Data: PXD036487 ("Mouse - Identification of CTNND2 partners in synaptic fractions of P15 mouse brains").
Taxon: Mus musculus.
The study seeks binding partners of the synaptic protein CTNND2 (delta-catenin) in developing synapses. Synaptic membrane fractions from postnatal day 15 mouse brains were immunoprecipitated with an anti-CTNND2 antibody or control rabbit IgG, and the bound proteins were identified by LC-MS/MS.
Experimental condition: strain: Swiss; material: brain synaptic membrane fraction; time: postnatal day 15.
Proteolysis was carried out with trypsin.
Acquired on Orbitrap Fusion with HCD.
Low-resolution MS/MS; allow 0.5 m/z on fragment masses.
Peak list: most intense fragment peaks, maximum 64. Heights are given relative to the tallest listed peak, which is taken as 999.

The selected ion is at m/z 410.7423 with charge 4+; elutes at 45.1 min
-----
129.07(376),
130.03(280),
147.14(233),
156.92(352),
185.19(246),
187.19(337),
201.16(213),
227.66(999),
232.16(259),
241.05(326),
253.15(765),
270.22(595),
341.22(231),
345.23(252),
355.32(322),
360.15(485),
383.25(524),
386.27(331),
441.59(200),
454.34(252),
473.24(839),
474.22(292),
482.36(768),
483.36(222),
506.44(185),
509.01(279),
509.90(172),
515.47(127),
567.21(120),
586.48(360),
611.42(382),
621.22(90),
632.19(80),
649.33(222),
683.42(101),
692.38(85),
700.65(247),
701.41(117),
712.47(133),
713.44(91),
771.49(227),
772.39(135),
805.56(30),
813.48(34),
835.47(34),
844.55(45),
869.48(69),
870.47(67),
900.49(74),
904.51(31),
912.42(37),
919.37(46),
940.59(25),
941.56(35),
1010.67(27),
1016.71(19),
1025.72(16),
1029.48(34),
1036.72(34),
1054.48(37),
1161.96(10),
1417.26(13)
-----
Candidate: LRLVEEEANILGRK
Conf.: 99%
Other contenders: none
Calculated mass: 1638.9417 Da
Mass error: -1.0 ppm
Intensity explained: 60%
Cleavages seen: 11 of 13
Source protein: Microtubule cross-linking factor 3 (Mtcl3, Q6NZL0)
Residues: 589-602
Protein's organism: Mus musculus
Precursor neutral mass: 1638.940 Da
Fragment annotation: 147.14 (y1) | 360.15 (y3) | 473.24 (y4) | 586.48 (y5) | 700.65 (y6) | 771.49 (y7) | 386.27 (y7^2) | 900.49 (y8) | 1029.48 (y9) | 515.47 (y9^2) | 270.22 (b2) | 383.25 (b3) | 482.36 (b4) | 611.42 (b5) | 869.48 (b7) | 940.59 (b8) | 1054.48 (b9) | 129.07 (y1-H2O) | 683.42 (y6-NH3) | 506.44 (y9-H2O^2) | 253.15 (b2-NH3) | 1036.72 (b9-H2O) | 355.32 (a3) | 454.34 (a4) | 712.47 (a6) | 474.22 (y4 13C) | 483.36 (b4 13C) | 772.39 (y7 13C)